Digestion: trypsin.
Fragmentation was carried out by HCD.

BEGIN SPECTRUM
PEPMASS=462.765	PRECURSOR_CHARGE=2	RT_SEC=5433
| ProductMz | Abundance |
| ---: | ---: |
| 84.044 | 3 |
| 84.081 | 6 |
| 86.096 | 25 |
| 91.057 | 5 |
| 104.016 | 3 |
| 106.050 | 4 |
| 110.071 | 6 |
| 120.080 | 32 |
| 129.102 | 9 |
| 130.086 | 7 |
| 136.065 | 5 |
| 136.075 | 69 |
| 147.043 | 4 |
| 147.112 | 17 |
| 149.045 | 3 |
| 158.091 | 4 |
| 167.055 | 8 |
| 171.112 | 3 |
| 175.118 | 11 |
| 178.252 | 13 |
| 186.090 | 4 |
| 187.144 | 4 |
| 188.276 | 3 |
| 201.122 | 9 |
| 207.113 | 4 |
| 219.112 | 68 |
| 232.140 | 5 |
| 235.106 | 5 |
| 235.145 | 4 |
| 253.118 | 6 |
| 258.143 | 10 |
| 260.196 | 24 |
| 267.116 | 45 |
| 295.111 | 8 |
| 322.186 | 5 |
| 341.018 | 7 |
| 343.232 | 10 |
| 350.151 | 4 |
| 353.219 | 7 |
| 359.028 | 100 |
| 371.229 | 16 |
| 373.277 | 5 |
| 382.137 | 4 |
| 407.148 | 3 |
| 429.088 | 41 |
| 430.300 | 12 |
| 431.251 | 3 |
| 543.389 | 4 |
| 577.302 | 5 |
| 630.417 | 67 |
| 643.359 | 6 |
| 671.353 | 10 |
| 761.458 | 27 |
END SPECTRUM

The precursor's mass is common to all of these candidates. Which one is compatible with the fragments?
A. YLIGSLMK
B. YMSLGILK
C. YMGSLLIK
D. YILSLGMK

It's B: YMSLGILK.

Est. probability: 99%
Fragment ions: y1 = 147.11; y2 = 260.20; y3 = 373.28; y4 = 430.30; y5 = 543.39; y6 = 630.42; y7 = 761.46; b2 = 295.11; b3 = 382.14; y1-H2O = 129.10; y1-NH3 = 130.09; a2 = 267.12; int(LG) = 171.11; int(SL) = 201.12; int(SLG) = 258.14; int(SLGI) = 371.23; immonium K-NH3 = 84.08; immonium L/I = 86.10; immonium Y = 136.08